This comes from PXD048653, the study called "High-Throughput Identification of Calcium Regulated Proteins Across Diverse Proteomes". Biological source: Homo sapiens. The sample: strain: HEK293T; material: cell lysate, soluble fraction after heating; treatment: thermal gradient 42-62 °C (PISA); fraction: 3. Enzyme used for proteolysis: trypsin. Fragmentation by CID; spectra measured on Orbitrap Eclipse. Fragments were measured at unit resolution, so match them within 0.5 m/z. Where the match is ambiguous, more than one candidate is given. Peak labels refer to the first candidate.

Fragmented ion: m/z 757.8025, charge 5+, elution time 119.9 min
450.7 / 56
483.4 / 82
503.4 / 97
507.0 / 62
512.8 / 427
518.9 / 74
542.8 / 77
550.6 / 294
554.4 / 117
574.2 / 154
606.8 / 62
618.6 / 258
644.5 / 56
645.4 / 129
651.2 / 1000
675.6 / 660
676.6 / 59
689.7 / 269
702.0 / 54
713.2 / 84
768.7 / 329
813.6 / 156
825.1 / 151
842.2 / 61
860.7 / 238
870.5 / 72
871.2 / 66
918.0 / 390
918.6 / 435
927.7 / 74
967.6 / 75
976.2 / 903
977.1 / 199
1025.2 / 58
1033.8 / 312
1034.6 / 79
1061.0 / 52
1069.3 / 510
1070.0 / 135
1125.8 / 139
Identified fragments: y19+++ (651.2) | y19++ (976.2) | b7++ (675.6) | y21++ (1069.3) | b11++ (918.0) | b8++ (768.7) | y20++ or b23+++ (1033.8) | y20+++ (689.7) | b6++ (618.6) | b10++ (860.7) | y15++ (813.6) | b9++ (825.1) | y22++ (1125.8) | b5++ (554.4) | y21+++ (713.2) | b3++ (483.4) | b4++ (518.9) | y18++ (927.7) | y17++ (870.5) | y16++ (842.2)
Peptide candidates:
#1 (tmtpro)-K(tmtpro)IDAAQNWLADPNGGPEGEEQIRGALAEAR (confidence 0.90)
Elemental formula: C151[13C]14H264N44[15N]4O53 | Monoisotopic mass: 3783.9789 Da | Error: -0.7 ppm | Organism: Homo sapiens | Residues whose order the peaks leave open: K1-D3, P16-R30